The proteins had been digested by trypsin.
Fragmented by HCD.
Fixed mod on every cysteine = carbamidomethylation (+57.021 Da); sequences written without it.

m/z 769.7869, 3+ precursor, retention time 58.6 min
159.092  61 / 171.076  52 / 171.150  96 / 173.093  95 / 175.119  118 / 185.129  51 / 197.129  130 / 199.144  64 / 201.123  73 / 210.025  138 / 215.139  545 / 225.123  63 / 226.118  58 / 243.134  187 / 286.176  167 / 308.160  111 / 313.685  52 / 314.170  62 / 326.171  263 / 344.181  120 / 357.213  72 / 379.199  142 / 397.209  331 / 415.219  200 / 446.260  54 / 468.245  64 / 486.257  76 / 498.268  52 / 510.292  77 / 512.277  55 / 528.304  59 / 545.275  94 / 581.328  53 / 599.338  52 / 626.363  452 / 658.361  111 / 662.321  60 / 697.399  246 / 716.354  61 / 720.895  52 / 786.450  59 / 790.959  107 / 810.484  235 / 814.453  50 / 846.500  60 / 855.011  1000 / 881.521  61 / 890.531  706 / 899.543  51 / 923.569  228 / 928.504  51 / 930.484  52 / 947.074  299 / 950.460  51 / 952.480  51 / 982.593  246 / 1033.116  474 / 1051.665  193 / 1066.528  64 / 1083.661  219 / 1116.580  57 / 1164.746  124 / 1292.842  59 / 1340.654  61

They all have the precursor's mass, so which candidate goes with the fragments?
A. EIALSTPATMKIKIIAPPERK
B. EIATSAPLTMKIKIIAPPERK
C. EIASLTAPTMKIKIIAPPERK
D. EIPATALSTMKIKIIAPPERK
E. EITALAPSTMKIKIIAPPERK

E.

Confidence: 0.99
Annotation:
173.093,internal-TA
185.129,internal-AL
215.139,a2
225.123,b2-H2O
243.134,b2
286.176,internal-ITA
313.685,y5(2+)
326.171,b3-H2O
344.181,b3
357.213,internal-TALA
397.209,b4-H2O
415.219,b4
510.292,b5-H2O
528.304,b5
545.275,internal-PSTMK
581.328,b6-H2O
599.338,b6
626.363,y5
658.361,internal-PSTMKI
697.399,y6
810.484,y7
846.500,y15-NH3(2+)
855.011,y15(2+)
881.521,b17-NH3(2+)
890.531,y16(2+)
923.569,y8
947.074,y17(2+)
982.593,y18(2+)
1033.116,y19(2+)
1051.665,y9
1164.746,y10
1292.842,y11